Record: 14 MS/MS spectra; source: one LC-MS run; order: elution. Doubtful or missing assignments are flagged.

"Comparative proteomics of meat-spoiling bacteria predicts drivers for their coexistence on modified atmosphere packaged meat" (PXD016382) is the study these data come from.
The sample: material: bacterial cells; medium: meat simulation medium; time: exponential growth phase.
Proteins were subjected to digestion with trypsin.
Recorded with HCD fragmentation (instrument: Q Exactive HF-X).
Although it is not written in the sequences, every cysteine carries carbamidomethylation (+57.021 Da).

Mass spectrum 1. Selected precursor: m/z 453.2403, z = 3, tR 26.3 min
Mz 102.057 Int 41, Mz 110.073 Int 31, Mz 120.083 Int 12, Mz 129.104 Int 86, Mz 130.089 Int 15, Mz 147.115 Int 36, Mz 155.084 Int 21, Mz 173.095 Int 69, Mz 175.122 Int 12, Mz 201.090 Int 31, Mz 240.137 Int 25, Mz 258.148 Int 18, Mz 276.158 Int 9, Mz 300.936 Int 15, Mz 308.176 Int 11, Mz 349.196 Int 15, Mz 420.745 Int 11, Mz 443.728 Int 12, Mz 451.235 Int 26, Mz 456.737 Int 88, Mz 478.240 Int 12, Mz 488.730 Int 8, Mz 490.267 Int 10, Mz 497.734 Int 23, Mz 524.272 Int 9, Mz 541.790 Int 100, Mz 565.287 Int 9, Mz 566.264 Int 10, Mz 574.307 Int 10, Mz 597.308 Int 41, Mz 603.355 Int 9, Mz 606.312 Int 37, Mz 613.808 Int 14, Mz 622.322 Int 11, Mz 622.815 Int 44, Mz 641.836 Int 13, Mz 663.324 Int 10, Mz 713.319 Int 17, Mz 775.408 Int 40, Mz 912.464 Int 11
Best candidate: IIYDTMAFLDR (30%) or EPSFIRHSEQK (25%)
Ion assignments (best match):
Mz 102.057 Int 41 none, Mz 110.073 Int 31 none, Mz 120.083 Int 12 imm. F, Mz 129.104 Int 86 none, Mz 130.089 Int 15 none, Mz 147.115 Int 36 none, Mz 155.084 Int 21 none, Mz 173.095 Int 69 none, Mz 175.122 Int 12 y1, Mz 201.090 Int 31 none, Mz 240.137 Int 25 none, Mz 258.148 Int 18 none, Mz 276.158 Int 9 none, Mz 300.936 Int 15 none, Mz 308.176 Int 11 none, Mz 349.196 Int 15 none, Mz 420.745 Int 11 none, Mz 443.728 Int 12 none, Mz 451.235 Int 26 none, Mz 456.737 Int 88 none, Mz 478.240 Int 12 none, Mz 488.730 Int 8 none, Mz 490.267 Int 10 none, Mz 497.734 Int 23 none, Mz 524.272 Int 9 none, Mz 541.790 Int 100 none, Mz 565.287 Int 9 none, Mz 566.264 Int 10 y9^2+, Mz 574.307 Int 10 none, Mz 597.308 Int 41 none, Mz 603.355 Int 9 none, Mz 606.312 Int 37 b5, Mz 613.808 Int 14 y10-H2O^2+, Mz 622.322 Int 11 none, Mz 622.815 Int 44 y10^2+, Mz 641.836 Int 13 none, Mz 663.324 Int 10 none, Mz 713.319 Int 17 none, Mz 775.408 Int 40 none, Mz 912.464 Int 11 none

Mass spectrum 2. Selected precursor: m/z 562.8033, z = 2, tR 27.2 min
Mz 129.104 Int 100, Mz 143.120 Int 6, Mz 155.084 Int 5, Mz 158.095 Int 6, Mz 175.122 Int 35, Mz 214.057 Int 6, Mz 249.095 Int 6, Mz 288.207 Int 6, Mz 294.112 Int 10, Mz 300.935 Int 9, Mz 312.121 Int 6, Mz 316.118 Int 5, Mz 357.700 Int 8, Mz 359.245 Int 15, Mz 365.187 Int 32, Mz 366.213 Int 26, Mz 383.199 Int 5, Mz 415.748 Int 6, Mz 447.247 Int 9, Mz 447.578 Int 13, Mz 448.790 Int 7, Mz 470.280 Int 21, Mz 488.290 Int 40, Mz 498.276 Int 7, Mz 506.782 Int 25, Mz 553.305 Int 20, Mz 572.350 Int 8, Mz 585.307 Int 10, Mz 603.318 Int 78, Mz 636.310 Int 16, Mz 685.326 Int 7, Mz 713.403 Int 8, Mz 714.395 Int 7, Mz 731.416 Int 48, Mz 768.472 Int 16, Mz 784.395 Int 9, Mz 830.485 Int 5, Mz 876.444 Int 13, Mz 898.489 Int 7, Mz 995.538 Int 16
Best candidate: unknown

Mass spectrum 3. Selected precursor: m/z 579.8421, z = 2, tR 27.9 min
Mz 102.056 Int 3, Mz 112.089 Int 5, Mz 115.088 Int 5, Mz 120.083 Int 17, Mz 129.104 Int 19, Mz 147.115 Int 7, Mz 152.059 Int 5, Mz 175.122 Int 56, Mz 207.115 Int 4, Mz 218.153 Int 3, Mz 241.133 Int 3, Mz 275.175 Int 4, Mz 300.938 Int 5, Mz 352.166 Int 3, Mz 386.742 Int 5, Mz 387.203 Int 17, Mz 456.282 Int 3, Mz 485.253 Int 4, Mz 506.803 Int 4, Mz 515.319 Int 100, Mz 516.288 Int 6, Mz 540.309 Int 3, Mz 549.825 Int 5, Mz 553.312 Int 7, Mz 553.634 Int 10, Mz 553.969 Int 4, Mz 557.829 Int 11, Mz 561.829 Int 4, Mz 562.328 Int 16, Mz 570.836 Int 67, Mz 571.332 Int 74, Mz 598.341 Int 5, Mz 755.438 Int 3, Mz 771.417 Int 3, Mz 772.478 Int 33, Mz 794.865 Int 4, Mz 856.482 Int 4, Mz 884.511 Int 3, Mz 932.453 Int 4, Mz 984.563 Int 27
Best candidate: no reliable match

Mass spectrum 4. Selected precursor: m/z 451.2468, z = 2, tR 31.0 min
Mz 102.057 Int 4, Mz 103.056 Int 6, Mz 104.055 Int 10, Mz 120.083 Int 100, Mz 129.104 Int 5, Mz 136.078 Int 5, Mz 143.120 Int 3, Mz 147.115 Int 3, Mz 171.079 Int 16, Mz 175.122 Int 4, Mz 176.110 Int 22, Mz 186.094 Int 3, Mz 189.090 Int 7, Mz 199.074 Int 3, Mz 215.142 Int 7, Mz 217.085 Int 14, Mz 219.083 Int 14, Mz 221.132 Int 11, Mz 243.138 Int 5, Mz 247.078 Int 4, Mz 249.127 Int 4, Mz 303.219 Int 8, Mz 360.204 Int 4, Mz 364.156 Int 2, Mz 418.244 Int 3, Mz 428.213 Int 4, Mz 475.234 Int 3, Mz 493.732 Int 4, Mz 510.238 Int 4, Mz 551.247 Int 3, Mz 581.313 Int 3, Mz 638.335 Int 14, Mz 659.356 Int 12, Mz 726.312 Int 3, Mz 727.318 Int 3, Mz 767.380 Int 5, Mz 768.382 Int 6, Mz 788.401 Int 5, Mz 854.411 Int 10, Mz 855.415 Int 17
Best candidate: IEALDANR (85%)
PTMs: none | Chemical formula: C37H64N12O14 | Intensity explained: 12% | Residues whose order the peaks leave open: A3-L4, A6-N7
Ion assignments:
Mz 102.057 Int 4 imm. E, Mz 103.056 Int 6 none, Mz 104.055 Int 10 none, Mz 120.083 Int 100 none, Mz 129.104 Int 5 none, Mz 136.078 Int 5 none, Mz 143.120 Int 3 none, Mz 147.115 Int 3 none, Mz 171.079 Int 16 none, Mz 175.122 Int 4 y1, Mz 176.110 Int 22 none, Mz 186.094 Int 3 none, Mz 189.090 Int 7 none, Mz 199.074 Int 3 none, Mz 215.142 Int 7 a2, Mz 217.085 Int 14 none, Mz 219.083 Int 14 none, Mz 221.132 Int 11 none, Mz 243.138 Int 5 b2, Mz 247.078 Int 4 none, Mz 249.127 Int 4 none, Mz 303.219 Int 8 none, Mz 360.204 Int 4 y3, Mz 364.156 Int 2 none, Mz 418.244 Int 3 none, Mz 428.213 Int 4 none, Mz 475.234 Int 3 y4, Mz 493.732 Int 4 none, Mz 510.238 Int 4 none, Mz 551.247 Int 3 none, Mz 581.313 Int 3 none, Mz 638.335 Int 14 none, Mz 659.356 Int 12 y6, Mz 726.312 Int 3 none, Mz 727.318 Int 3 none, Mz 767.380 Int 5 none, Mz 768.382 Int 6 none, Mz 788.401 Int 5 y7, Mz 854.411 Int 10 none, Mz 855.415 Int 17 none
Likely also present: FTDMSEGYDRK/3 at m/z 450.21, with y1 147.115, b2 249.127, y2 303.219, b3 364.156, y3 418.244, y4 581.313, y5 638.335, y6 767.380, y7 854.411

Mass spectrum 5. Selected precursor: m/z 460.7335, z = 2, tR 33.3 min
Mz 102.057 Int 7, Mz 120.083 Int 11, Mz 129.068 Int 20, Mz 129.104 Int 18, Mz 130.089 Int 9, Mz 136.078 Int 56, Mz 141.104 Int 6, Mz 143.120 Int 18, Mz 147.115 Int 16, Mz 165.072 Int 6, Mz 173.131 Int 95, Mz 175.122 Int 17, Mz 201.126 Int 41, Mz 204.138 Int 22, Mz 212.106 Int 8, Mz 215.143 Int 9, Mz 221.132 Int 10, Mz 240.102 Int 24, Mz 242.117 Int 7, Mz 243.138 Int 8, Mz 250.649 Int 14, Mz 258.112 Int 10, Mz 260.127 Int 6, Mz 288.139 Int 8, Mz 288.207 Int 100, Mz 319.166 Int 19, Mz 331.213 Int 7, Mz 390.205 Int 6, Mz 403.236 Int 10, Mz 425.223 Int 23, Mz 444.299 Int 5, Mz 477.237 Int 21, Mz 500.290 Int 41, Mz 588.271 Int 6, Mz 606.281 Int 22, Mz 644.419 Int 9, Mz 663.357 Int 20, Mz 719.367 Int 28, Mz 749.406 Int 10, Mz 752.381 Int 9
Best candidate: EQYPDIR (90%)
PTMs: none | Chemical formula: C40H61N11O14 | Intensity explained: 38% | From protein: APC family permease (CKN69_00030, A0A2R7ZWD4) | Residues whose order the peaks leave open: E1-Q2
Ion assignments:
Mz 102.057 Int 7 a1, Mz 120.083 Int 11 none, Mz 129.068 Int 20 none, Mz 129.104 Int 18 none, Mz 130.089 Int 9 none, Mz 136.078 Int 56 imm. Y, Mz 141.104 Int 6 none, Mz 143.120 Int 18 none, Mz 147.115 Int 16 none, Mz 165.072 Int 6 none, Mz 173.131 Int 95 none, Mz 175.122 Int 17 y1, Mz 201.126 Int 41 none, Mz 204.138 Int 22 none, Mz 212.106 Int 8 none, Mz 215.143 Int 9 none, Mz 221.132 Int 10 none, Mz 240.102 Int 24 b2-H2O, Mz 242.117 Int 7 none, Mz 243.138 Int 8 none, Mz 250.649 Int 14 y4^2+, Mz 258.112 Int 10 b2, Mz 260.127 Int 6 none, Mz 288.139 Int 8 none, Mz 288.207 Int 100 y2, Mz 319.166 Int 19 none, Mz 331.213 Int 7 none, Mz 390.205 Int 6 none, Mz 403.236 Int 10 y3, Mz 425.223 Int 23 none, Mz 444.299 Int 5 none, Mz 477.237 Int 21 none, Mz 500.290 Int 41 y4, Mz 588.271 Int 6 none, Mz 606.281 Int 22 none, Mz 644.419 Int 9 none, Mz 663.357 Int 20 y5, Mz 719.367 Int 28 none, Mz 749.406 Int 10 none, Mz 752.381 Int 9 none

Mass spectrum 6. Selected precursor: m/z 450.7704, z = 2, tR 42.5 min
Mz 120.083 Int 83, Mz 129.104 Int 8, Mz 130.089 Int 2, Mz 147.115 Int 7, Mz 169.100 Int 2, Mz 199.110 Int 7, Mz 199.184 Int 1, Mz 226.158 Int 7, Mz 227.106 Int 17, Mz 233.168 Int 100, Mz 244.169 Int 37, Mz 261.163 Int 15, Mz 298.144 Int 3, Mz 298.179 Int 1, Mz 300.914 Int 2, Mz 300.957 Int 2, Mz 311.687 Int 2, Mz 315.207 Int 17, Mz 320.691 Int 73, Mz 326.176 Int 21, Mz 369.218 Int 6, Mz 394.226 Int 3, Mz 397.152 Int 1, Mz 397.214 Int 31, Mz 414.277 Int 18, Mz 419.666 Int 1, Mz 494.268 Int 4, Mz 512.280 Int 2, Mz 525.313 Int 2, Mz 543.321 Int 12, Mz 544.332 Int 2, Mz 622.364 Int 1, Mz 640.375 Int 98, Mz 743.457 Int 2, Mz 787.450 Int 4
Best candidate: LFPEVAPK (99%)
PTMs: none | Chemical formula: C44H69N9O11 | Intensity explained: 96% | From protein: Peptidyl-prolyl cis-trans isomerase (CKN69_05290, A0A2R8A264) | Residues whose order the peaks leave open: none
Ion assignments:
Mz 120.083 Int 83 imm. F, Mz 129.104 Int 8 y1-H2O, Mz 130.089 Int 2 y1-NH3, Mz 147.115 Int 7 y1, Mz 169.100 Int 2 AP internal, Mz 199.110 Int 7 PE-CO internal, Mz 199.184 Int 1 none, Mz 226.158 Int 7 y2-H2O, Mz 227.106 Int 17 PE internal, Mz 233.168 Int 100 a2, Mz 244.169 Int 37 y2, Mz 261.163 Int 15 b2, Mz 298.144 Int 3 none, Mz 298.179 Int 1 y3-NH3, Mz 300.914 Int 2 none, Mz 300.957 Int 2 none, Mz 311.687 Int 2 y6-H2O^2+, Mz 315.207 Int 17 y3, Mz 320.691 Int 73 y6^2+, Mz 326.176 Int 21 PEV internal, Mz 369.218 Int 6 none, Mz 394.226 Int 3 y7^2+, Mz 397.152 Int 1 none, Mz 397.214 Int 31 PEVA internal, Mz 414.277 Int 18 y4, Mz 419.666 Int 1 none, Mz 494.268 Int 4 PEVAP internal, Mz 512.280 Int 2 none, Mz 525.313 Int 2 y5-H2O, Mz 543.321 Int 12 y5, Mz 544.332 Int 2 none, Mz 622.364 Int 1 y6-H2O, Mz 640.375 Int 98 y6, Mz 743.457 Int 2 none, Mz 787.450 Int 4 y7

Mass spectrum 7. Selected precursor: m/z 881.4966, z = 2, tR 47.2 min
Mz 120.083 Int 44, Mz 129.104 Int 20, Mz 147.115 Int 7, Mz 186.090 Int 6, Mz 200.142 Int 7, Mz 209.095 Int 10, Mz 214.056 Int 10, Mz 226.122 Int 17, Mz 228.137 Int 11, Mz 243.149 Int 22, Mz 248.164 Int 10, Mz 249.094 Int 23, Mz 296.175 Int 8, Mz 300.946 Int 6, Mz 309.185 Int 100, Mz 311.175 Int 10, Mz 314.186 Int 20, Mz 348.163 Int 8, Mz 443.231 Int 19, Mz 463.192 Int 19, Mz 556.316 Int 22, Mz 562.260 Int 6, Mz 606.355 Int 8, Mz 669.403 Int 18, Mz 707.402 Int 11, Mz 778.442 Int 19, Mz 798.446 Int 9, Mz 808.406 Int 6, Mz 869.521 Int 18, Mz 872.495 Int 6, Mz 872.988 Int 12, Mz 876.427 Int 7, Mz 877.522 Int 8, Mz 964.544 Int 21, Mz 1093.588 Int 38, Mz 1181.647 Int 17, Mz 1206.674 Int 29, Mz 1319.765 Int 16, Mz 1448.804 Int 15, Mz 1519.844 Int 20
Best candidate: AKNKNLWGVSLFEAGK (85%)
PTMs: none | Chemical formula: C81H128N22O22 | Intensity explained: 37% | Residues whose order the peaks leave open: A1-K2, K4-N5, W7-L11, F12-G15
Ion assignments:
Mz 120.083 Int 44 imm. F, Mz 129.104 Int 20 y1-H2O, Mz 147.115 Int 7 y1, Mz 186.090 Int 6 none, Mz 200.142 Int 7 b2, Mz 209.095 Int 10 none, Mz 214.056 Int 10 none, Mz 226.122 Int 17 none, Mz 228.137 Int 11 none, Mz 243.149 Int 22 none, Mz 248.164 Int 10 none, Mz 249.094 Int 23 none, Mz 296.175 Int 8 b3-H2O, Mz 300.946 Int 6 none, Mz 309.185 Int 100 none, Mz 311.175 Int 10 none, Mz 314.186 Int 20 b3, Mz 348.163 Int 8 none, Mz 443.231 Int 19 none, Mz 463.192 Int 19 none, Mz 556.316 Int 22 b5, Mz 562.260 Int 6 none, Mz 606.355 Int 8 b11^2+, Mz 669.403 Int 18 b6, Mz 707.402 Int 11 none, Mz 778.442 Int 19 none, Mz 798.446 Int 9 none, Mz 808.406 Int 6 none, Mz 869.521 Int 18 none, Mz 872.495 Int 6 parent-H2O^2+, Mz 872.988 Int 12 parent-NH3^2+, Mz 876.427 Int 7 none, Mz 877.522 Int 8 none, Mz 964.544 Int 21 none, Mz 1093.588 Int 38 y10, Mz 1181.647 Int 17 none, Mz 1206.674 Int 29 y11, Mz 1319.765 Int 16 none, Mz 1448.804 Int 15 y13, Mz 1519.844 Int 20 none

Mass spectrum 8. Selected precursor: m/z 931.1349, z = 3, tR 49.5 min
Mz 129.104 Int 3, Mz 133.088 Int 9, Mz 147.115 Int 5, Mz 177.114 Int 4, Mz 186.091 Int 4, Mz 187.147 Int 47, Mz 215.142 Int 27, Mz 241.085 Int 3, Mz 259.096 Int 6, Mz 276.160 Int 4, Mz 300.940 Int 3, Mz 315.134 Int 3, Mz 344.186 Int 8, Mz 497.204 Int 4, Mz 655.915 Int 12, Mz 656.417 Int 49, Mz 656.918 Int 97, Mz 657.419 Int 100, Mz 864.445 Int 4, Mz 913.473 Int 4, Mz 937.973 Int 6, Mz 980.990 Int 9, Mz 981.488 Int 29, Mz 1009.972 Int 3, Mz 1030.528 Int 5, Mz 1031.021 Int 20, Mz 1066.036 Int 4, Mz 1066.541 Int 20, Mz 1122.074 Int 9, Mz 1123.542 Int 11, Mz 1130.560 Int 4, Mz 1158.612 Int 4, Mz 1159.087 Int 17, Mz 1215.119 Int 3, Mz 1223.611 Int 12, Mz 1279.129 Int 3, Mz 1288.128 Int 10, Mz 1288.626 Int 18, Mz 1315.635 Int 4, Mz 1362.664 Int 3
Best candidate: unknown

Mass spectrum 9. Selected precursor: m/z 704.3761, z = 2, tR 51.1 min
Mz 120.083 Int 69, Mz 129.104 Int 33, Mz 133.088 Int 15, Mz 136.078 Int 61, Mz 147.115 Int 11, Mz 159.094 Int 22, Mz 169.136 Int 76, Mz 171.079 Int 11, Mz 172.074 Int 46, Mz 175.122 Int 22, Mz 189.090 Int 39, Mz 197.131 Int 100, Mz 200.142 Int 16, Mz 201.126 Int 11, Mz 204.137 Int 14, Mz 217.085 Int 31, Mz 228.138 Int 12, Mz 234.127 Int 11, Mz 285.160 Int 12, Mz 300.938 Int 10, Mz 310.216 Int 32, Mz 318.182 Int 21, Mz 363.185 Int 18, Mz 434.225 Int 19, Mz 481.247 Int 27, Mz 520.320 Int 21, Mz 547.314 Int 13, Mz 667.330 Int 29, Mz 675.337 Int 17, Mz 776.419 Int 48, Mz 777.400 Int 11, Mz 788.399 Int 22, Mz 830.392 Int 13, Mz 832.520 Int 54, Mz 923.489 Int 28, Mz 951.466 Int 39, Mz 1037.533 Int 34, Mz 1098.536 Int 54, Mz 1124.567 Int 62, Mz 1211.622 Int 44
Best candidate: unidentified

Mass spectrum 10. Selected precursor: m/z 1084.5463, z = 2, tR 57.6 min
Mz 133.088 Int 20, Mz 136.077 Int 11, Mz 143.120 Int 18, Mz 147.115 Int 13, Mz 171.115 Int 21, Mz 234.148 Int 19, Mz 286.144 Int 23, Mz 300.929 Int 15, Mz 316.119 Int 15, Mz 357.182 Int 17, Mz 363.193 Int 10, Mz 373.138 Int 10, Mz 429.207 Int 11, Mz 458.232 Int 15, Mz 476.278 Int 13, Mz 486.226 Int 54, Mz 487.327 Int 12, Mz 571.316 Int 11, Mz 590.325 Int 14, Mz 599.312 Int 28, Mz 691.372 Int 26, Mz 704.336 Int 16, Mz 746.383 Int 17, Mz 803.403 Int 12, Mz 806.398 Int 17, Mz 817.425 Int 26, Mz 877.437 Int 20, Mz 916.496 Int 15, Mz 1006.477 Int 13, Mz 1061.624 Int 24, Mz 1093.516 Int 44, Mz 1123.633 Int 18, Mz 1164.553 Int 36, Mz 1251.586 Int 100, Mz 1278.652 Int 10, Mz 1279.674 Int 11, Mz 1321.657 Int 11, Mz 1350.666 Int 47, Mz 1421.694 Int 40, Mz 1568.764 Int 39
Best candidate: none found

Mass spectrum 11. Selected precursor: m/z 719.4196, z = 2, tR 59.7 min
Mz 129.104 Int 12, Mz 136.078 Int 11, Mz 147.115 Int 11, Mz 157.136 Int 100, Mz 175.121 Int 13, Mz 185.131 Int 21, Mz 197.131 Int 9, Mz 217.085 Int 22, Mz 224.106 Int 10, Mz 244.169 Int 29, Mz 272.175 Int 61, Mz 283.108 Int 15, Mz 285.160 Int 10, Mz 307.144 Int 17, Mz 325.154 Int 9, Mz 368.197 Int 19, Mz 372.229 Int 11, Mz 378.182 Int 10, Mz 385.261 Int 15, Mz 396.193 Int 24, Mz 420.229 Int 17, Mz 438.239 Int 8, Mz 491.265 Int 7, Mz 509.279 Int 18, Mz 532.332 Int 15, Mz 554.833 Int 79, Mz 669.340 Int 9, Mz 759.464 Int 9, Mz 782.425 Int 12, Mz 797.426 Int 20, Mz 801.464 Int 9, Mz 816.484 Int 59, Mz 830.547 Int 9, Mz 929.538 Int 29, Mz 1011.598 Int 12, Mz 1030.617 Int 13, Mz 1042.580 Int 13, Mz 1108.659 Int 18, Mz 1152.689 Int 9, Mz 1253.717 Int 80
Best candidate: SEIPPLPEALMIK (70%)
Ion assignments:
Mz 129.104 Int 12 y1-H2O, Mz 136.078 Int 11 none, Mz 147.115 Int 11 y1, Mz 157.136 Int 100 none, Mz 175.121 Int 13 none, Mz 185.131 Int 21 none, Mz 197.131 Int 9 none, Mz 217.085 Int 22 b2, Mz 224.106 Int 10 none, Mz 244.169 Int 29 none, Mz 272.175 Int 61 none, Mz 283.108 Int 15 none, Mz 285.160 Int 10 none, Mz 307.144 Int 17 none, Mz 325.154 Int 9 none, Mz 368.197 Int 19 none, Mz 372.229 Int 11 none, Mz 378.182 Int 10 none, Mz 385.261 Int 15 none, Mz 396.193 Int 24 none, Mz 420.229 Int 17 none, Mz 438.239 Int 8 none, Mz 491.265 Int 7 none, Mz 509.279 Int 18 none, Mz 532.332 Int 15 none, Mz 554.833 Int 79 y10^2+, Mz 669.340 Int 9 none, Mz 759.464 Int 9 none, Mz 782.425 Int 12 none, Mz 797.426 Int 20 none, Mz 801.464 Int 9 y7, Mz 816.484 Int 59 none, Mz 830.547 Int 9 none, Mz 929.538 Int 29 none, Mz 1011.598 Int 12 y9, Mz 1030.617 Int 13 none, Mz 1042.580 Int 13 none, Mz 1108.659 Int 18 y10, Mz 1152.689 Int 9 none, Mz 1253.717 Int 80 none

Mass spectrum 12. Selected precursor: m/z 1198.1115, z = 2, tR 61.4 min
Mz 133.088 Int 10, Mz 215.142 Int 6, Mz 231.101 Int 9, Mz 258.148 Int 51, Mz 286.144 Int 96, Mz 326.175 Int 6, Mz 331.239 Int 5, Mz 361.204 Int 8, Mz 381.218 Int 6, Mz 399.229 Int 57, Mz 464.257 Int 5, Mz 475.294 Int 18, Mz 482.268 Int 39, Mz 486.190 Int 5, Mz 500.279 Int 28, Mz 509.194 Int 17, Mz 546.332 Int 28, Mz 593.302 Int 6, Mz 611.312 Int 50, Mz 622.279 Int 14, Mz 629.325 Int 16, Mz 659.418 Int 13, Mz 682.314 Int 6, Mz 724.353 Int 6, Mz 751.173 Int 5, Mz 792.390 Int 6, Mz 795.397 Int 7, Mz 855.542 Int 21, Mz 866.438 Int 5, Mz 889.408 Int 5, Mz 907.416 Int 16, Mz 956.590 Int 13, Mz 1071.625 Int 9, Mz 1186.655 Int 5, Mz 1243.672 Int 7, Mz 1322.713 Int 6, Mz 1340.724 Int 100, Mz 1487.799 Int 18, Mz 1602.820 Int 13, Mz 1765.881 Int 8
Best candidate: unassigned

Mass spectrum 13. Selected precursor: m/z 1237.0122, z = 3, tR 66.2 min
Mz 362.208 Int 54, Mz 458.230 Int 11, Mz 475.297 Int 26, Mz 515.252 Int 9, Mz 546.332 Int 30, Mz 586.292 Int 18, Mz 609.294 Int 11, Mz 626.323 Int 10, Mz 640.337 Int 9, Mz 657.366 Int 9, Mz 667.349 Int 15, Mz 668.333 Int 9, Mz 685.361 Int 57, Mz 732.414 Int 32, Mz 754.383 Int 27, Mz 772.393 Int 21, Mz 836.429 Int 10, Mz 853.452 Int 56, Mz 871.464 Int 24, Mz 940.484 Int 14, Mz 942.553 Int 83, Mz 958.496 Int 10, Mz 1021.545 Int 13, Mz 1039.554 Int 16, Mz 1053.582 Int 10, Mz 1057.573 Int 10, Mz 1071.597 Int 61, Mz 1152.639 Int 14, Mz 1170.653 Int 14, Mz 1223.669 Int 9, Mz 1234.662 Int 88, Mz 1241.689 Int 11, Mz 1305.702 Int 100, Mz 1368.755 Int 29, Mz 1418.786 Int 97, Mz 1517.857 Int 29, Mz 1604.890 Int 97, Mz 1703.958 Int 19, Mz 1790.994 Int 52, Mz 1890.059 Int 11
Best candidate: none found

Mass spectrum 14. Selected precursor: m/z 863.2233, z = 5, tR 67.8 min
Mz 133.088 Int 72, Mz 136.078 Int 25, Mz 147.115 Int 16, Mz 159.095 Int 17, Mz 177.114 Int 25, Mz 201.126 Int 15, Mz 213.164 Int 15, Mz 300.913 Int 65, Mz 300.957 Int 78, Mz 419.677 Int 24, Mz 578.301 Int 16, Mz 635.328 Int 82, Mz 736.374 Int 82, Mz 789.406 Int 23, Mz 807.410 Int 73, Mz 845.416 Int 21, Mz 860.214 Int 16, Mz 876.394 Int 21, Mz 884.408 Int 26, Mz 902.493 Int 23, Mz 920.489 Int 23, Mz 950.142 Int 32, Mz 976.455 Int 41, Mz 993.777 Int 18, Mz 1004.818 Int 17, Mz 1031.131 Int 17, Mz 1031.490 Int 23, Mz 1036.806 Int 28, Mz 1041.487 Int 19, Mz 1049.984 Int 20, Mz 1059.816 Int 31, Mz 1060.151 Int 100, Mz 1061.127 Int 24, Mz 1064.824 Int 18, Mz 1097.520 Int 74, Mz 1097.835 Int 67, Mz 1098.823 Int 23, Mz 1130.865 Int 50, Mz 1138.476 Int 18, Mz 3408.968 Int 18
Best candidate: not identified